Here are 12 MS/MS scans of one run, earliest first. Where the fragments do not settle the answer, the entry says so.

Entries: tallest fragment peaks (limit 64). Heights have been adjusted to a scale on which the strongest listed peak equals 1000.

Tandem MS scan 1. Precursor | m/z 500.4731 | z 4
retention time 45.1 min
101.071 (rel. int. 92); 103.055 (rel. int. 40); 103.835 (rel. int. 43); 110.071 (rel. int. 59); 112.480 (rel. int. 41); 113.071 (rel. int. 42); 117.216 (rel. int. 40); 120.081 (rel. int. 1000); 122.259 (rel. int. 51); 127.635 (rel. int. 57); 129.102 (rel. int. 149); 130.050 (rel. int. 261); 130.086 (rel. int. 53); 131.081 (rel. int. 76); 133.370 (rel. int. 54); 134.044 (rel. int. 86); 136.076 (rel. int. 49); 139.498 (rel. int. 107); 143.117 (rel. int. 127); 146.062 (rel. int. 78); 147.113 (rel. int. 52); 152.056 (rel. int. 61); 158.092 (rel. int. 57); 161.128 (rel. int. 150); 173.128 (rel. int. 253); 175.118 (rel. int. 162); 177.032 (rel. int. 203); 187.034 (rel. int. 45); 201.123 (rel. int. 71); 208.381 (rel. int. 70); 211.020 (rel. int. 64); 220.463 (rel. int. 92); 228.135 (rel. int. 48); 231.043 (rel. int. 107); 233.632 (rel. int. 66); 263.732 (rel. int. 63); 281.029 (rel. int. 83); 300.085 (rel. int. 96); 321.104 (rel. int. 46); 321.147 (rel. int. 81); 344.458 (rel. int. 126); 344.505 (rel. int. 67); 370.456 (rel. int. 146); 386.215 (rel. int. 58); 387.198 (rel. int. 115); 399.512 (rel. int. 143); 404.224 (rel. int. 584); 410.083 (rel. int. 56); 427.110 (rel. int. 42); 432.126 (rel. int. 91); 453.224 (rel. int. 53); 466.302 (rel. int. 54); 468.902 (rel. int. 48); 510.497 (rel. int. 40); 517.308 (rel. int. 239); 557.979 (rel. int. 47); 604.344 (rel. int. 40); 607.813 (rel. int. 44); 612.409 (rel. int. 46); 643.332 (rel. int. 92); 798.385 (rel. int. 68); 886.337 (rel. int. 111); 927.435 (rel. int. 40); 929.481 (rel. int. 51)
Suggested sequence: no peptide assigned
Neutral mass: 1997.863 Da

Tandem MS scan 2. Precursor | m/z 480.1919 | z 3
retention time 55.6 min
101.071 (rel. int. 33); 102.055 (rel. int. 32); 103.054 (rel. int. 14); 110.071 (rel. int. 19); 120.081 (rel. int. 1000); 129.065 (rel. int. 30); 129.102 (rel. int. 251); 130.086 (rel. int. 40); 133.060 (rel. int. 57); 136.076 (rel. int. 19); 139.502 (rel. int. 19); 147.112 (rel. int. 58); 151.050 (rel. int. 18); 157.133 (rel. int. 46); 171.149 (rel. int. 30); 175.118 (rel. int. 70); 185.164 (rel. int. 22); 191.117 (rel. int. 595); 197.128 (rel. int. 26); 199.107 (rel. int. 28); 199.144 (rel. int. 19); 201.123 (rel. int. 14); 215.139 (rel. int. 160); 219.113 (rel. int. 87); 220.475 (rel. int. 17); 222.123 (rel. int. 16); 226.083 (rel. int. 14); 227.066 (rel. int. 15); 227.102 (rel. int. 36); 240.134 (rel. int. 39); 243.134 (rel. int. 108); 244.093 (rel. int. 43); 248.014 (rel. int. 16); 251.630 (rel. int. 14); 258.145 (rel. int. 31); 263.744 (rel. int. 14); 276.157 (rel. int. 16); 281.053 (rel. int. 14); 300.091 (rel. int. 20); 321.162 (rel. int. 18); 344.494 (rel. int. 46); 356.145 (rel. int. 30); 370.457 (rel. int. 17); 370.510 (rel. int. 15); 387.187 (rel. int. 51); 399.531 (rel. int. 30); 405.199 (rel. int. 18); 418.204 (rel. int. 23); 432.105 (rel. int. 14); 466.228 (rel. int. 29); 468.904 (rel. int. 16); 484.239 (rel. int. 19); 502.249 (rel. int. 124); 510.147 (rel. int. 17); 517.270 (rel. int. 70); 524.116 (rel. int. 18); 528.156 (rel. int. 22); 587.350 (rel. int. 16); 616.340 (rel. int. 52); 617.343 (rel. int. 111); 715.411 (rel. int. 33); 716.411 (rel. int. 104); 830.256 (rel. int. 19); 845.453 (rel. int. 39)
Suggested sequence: none found
Neutral mass: 1437.554 Da

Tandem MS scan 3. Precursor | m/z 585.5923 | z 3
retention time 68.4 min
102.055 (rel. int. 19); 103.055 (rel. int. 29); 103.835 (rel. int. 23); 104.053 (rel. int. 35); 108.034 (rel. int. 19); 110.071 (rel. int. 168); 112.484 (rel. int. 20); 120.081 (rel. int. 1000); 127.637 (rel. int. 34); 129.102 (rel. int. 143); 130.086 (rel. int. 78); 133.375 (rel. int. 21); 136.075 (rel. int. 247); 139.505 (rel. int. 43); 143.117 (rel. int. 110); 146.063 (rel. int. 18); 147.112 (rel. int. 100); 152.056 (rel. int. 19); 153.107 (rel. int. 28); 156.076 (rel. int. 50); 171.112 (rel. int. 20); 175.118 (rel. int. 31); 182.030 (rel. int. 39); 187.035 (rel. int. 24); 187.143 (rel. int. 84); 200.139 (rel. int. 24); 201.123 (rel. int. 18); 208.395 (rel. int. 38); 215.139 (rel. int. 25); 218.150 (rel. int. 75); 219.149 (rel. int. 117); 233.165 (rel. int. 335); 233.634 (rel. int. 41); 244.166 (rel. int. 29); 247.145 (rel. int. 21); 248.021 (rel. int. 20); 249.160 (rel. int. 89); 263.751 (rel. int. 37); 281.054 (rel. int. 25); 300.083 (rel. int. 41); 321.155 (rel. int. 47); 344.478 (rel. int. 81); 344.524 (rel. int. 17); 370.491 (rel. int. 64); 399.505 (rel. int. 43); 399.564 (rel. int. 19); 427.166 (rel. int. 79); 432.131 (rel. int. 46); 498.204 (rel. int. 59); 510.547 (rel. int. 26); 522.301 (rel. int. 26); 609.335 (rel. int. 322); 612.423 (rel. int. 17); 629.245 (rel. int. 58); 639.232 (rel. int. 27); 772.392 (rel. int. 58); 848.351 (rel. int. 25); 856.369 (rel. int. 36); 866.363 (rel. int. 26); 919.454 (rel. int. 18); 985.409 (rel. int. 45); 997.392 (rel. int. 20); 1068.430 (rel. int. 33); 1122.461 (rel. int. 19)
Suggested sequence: unassigned
Neutral mass: 1753.755 Da

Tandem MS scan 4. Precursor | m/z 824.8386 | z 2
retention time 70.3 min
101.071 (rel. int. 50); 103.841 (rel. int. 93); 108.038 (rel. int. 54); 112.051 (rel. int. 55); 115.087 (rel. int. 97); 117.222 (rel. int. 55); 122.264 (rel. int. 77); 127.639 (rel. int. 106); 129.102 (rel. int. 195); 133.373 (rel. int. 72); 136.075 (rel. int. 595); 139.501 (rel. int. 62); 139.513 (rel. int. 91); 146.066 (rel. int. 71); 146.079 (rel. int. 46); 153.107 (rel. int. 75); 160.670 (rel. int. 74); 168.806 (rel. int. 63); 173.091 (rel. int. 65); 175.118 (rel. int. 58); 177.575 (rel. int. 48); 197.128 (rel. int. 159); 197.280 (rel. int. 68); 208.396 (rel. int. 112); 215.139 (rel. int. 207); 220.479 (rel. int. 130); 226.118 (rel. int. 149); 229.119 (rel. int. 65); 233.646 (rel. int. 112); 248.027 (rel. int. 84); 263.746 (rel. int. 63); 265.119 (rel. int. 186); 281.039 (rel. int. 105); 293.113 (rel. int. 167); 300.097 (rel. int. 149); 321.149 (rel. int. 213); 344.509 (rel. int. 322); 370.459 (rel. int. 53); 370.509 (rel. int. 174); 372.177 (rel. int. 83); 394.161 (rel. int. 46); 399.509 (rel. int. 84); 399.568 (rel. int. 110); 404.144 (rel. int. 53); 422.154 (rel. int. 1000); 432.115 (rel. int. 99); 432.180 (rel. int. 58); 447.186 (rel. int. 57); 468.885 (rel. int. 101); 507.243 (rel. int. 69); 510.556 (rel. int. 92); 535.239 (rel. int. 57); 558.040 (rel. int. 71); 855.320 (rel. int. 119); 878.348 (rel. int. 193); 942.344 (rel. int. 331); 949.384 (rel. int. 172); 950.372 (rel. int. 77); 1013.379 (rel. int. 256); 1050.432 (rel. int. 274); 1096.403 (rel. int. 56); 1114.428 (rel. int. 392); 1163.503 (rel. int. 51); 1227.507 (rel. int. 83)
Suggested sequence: not identified
Neutral mass: 1647.663 Da

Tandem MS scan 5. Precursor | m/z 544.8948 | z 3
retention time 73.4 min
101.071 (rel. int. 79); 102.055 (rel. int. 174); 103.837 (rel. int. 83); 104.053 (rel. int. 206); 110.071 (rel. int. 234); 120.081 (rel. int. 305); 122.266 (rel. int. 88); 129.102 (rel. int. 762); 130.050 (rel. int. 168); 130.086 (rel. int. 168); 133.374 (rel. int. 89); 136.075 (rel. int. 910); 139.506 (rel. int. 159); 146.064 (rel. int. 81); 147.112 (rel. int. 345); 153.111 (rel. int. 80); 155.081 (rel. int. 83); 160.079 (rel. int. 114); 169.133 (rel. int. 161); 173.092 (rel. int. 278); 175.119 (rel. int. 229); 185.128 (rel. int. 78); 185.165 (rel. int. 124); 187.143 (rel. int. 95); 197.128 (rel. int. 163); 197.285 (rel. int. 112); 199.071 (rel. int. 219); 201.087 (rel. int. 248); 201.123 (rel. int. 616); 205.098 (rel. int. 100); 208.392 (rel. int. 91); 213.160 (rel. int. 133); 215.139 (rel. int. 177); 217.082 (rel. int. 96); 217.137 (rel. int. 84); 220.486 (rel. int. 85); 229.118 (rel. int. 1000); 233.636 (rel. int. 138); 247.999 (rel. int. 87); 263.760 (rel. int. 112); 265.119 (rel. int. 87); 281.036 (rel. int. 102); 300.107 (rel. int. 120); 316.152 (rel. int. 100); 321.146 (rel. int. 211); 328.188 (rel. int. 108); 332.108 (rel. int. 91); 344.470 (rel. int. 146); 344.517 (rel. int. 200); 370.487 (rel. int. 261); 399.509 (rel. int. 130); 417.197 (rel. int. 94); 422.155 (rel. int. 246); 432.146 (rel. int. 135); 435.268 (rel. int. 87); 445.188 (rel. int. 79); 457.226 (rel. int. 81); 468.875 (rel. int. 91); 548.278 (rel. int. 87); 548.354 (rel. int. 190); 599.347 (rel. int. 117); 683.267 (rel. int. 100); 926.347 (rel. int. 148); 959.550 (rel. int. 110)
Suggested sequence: no confident match
Neutral mass: 1631.663 Da

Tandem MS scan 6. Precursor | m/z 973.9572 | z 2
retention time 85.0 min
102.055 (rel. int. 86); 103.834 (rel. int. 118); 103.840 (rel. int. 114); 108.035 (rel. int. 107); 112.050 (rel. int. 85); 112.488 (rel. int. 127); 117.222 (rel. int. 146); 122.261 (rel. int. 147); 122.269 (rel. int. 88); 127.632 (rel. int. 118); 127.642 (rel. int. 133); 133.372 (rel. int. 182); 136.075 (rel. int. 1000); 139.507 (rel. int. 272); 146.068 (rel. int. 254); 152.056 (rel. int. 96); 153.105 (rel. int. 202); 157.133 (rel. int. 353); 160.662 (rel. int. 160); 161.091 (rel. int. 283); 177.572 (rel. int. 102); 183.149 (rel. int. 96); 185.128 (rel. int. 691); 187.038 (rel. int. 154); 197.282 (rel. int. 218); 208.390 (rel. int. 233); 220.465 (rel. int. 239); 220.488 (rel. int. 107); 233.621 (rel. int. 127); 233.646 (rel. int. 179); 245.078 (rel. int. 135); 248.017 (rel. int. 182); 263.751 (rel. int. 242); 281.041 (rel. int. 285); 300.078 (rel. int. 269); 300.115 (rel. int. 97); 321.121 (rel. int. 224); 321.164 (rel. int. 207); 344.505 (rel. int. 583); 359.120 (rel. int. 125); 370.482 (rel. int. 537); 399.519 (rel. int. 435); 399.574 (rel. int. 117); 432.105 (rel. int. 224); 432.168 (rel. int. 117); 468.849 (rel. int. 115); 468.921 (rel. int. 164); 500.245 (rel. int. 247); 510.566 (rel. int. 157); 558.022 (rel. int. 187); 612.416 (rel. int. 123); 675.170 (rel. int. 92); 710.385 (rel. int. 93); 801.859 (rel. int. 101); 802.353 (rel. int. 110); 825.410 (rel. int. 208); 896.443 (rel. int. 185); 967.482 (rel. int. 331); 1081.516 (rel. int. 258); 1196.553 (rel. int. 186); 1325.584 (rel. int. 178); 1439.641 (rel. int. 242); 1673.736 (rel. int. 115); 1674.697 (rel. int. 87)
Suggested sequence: not identified
Neutral mass: 1945.900 Da

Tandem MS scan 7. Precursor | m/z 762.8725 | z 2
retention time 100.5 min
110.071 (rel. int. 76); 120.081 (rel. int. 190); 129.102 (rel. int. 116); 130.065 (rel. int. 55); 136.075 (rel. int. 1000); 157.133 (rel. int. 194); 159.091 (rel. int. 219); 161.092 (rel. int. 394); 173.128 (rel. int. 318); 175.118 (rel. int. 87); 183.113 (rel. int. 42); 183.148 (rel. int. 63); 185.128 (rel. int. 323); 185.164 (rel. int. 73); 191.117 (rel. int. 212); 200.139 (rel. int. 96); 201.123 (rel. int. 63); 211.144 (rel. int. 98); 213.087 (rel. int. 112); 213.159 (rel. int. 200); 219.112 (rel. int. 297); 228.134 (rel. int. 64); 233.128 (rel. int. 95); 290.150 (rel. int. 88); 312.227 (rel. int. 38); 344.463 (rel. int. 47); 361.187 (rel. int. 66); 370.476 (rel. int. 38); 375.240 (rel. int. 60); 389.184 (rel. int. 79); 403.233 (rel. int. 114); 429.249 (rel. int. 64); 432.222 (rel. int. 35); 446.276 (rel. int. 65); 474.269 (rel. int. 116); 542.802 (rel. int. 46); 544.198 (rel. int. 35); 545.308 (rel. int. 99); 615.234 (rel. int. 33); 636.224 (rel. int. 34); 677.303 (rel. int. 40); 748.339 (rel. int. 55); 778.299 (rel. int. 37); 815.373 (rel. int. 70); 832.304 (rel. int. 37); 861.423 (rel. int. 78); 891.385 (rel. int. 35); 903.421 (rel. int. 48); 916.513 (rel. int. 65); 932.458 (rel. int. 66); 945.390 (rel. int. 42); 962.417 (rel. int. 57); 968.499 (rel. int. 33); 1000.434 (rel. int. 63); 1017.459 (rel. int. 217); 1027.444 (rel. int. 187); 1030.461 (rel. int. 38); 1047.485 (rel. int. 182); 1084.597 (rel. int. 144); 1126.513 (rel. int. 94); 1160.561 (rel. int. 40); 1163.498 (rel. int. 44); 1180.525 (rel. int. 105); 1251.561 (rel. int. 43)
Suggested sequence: not identified
Neutral mass: 1523.730 Da

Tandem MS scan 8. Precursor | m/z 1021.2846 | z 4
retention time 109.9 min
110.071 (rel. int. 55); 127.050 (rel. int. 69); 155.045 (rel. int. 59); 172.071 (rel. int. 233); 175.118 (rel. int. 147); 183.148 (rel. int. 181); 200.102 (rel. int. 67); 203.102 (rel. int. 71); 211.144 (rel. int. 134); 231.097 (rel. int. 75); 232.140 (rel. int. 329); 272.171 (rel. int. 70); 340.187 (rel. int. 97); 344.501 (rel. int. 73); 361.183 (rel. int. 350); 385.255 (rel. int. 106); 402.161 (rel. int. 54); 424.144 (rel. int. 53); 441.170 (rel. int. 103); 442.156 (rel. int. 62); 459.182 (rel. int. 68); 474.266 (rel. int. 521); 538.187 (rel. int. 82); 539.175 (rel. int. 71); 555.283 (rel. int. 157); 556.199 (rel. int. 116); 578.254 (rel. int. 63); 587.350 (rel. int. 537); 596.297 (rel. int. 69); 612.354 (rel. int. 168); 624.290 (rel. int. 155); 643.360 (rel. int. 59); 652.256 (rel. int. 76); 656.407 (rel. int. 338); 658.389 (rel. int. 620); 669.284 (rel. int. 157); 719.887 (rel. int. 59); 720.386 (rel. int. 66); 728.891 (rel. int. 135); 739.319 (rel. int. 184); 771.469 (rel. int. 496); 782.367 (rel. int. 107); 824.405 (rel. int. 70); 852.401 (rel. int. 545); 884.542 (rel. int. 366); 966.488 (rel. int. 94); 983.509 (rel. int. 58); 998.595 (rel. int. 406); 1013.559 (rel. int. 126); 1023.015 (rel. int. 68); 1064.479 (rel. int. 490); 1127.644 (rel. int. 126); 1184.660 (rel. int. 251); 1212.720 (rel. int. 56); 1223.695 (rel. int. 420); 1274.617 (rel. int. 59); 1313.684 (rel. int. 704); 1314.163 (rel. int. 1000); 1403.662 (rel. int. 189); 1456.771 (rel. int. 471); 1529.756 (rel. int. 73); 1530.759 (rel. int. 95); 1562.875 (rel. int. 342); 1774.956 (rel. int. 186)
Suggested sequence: no reliable match
Neutral mass: 4081.109 Da

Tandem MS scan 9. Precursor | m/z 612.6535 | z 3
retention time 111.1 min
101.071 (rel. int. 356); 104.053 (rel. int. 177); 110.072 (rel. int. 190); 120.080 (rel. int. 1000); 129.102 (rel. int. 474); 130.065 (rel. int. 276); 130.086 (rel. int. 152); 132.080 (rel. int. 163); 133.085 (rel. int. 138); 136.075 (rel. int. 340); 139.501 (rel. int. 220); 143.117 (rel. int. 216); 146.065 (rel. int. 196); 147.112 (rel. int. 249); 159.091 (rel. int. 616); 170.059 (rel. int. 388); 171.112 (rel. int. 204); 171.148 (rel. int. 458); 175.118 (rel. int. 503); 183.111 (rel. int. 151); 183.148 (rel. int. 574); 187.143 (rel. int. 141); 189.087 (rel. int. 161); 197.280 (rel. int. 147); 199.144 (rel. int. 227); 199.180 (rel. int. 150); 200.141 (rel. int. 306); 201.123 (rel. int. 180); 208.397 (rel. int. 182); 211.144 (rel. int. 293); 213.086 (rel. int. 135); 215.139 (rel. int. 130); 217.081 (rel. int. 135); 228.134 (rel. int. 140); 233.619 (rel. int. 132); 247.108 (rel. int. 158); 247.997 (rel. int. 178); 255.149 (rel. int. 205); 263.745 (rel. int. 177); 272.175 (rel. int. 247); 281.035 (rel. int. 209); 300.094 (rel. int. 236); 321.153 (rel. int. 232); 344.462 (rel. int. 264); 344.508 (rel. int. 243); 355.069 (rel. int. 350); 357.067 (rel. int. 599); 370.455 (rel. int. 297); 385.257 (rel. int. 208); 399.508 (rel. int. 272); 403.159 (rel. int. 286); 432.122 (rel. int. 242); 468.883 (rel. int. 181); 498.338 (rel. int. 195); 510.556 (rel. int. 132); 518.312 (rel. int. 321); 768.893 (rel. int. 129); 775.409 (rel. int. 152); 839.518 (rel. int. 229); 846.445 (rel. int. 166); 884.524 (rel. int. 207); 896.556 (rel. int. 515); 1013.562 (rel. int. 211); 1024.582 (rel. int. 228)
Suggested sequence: not identified
Neutral mass: 1834.939 Da

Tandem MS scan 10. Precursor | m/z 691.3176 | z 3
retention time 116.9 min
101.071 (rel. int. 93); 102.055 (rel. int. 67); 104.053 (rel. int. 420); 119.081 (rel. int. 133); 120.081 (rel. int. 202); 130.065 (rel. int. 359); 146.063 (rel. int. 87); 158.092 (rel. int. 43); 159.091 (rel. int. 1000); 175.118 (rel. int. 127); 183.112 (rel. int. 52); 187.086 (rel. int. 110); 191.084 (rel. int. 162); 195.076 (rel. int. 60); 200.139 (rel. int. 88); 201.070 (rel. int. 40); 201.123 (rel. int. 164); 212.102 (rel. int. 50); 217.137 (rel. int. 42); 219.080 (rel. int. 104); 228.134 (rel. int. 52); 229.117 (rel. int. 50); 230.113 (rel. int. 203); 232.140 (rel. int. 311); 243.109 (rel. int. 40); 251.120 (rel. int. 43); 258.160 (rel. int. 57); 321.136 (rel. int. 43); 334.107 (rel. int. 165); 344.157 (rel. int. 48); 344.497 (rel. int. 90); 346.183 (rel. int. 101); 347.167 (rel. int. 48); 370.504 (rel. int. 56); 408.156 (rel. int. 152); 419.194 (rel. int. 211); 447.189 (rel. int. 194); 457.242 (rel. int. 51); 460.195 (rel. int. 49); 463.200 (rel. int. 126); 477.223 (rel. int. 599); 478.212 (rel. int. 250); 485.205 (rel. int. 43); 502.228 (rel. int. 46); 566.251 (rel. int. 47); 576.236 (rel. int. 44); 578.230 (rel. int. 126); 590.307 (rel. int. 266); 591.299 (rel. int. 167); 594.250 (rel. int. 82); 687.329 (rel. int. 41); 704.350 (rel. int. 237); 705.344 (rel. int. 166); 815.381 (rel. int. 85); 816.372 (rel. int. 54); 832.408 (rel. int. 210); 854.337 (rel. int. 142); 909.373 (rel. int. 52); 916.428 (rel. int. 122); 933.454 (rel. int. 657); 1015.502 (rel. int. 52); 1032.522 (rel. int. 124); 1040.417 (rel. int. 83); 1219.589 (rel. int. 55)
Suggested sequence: MSDIMFEWVTQNIMNGR, high, 99%
Molecular formula: C89H138N24O27S3; Precursor mass error: -0.8 ppm; Intensity explained: 77%; Protein match: CDP-diacylglycerol--serine O-phosphatidyltransferase PssA (pssA, P23830); Neutral mass: 2070.931 Da; Residues whose order the peaks leave open: M1-S2, F6-E7
Peak annotations: [(101.071, "imm(Q)"), (102.055, "imm(E)"), (104.053, "imm(M)"), (120.081, "imm(F)"), (158.092, "y(1)-NH3"), (159.091, "imm(W)"), (175.118, "y(1)"), (183.112, "int. VT-H2O"), (191.084, "a(2)"), (200.139, "int. NI-CO"), (201.070, "b(2)-H2O"), (201.123, "int. VT"), (212.102, "int. TQ-H2O"), (219.080, "b(2)"), (228.134, "int. NI"), (229.117, "int. DI"), (230.113, "int. TQ"), (232.140, "y(2)"), (243.109, "int. QN"), (334.107, "b(3)"), (344.157, "int. TQN"), (346.183, "y(3)"), (408.156, "int. MFE"), (419.194, "a(4)"), (447.189, "b(4)"), (457.242, "int. TQNI"), (460.195, "y(4)-NH3"), (463.200, "int. FEW"), (477.223, "y(4)"), (578.230, "b(5)"), (590.307, "y(5)"), (687.329, "y(6)-NH3"), (704.350, "y(6)"), (815.381, "y(7)-NH3"), (832.408, "y(7)"), (854.337, "b(7)"), (916.428, "y(8)-NH3"), (933.454, "y(8)"), (1015.502, "y(9)-NH3"), (1032.522, "y(9)"), (1040.417, "b(8)")]

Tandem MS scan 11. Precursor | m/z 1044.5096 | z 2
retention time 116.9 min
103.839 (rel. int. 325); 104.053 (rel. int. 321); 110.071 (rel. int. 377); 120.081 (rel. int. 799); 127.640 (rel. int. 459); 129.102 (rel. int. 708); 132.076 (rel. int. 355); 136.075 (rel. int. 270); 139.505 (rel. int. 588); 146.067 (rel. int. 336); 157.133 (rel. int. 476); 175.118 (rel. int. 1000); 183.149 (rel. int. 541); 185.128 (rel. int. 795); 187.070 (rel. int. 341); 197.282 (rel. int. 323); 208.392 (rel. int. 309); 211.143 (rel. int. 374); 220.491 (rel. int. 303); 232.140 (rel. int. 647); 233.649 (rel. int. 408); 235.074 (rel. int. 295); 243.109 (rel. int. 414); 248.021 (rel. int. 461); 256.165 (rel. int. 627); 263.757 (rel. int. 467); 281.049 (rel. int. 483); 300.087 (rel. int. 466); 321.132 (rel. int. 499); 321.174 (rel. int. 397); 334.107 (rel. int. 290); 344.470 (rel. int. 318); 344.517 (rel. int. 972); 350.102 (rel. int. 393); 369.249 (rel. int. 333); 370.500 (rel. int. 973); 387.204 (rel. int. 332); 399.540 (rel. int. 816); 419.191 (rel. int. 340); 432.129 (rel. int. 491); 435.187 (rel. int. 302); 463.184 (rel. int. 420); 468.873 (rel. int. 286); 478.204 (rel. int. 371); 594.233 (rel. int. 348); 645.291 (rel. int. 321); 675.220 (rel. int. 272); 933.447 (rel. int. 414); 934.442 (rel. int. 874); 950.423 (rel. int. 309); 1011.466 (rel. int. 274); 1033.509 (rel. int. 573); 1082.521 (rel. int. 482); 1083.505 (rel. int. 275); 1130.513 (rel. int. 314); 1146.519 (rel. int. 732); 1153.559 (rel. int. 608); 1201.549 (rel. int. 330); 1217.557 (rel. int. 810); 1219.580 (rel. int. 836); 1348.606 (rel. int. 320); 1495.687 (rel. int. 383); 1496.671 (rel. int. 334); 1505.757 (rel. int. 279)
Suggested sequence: no confident match
Neutral mass: 2087.005 Da

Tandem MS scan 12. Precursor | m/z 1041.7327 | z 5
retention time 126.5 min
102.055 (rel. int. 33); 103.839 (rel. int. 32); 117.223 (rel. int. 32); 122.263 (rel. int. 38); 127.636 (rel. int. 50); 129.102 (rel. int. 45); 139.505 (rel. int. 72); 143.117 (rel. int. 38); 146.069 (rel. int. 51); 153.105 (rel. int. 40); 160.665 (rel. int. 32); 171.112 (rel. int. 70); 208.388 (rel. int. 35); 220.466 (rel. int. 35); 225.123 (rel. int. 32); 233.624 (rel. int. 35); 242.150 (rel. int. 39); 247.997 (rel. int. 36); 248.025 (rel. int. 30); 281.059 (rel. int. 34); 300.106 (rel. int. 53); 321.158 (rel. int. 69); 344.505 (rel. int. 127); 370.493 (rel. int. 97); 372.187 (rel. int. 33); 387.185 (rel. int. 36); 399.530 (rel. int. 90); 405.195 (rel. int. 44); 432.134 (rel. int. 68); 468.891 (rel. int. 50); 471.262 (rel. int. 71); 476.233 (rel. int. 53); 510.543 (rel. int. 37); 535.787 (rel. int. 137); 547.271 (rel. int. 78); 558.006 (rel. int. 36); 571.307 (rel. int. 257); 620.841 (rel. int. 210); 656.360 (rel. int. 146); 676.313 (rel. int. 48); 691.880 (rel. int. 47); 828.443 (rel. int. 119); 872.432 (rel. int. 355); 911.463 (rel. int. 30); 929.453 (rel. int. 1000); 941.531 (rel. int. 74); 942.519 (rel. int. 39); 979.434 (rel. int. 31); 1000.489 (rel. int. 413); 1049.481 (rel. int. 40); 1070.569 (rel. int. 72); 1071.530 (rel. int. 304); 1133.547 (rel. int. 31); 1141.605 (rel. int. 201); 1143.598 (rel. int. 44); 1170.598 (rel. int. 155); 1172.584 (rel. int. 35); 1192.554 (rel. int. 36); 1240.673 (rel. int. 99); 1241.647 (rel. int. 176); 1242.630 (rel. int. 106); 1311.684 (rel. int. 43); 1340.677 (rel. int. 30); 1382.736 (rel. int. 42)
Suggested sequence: no peptide assigned
Neutral mass: 5203.627 Da

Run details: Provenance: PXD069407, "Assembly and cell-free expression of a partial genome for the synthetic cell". The sample: material: cell-free expression reaction (PURE system); time: 16 h at 37 °C; extract: tryptic digest. Proteolytic enzyme: trypsin. Analysis was carried out on Q Exactive.